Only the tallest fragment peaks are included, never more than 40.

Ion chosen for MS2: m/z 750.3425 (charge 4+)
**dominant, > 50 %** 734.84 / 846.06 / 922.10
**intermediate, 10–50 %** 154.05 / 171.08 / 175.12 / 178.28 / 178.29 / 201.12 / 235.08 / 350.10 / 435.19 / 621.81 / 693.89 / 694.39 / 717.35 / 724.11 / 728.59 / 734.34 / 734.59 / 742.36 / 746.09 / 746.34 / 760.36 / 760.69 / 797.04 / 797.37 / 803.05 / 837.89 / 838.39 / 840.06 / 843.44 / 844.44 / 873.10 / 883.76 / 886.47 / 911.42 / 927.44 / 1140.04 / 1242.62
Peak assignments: none made
Match: not identified
Observed mass: 2997.341 Da

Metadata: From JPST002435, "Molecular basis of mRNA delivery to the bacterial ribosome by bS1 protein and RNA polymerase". Sample organism: Escherichia coli. The sample: fraction: peptide SEC fraction 8. Digestion: trypsin. Instrument used: Orbitrap Fusion Lumos. Fragmentation used: HCD.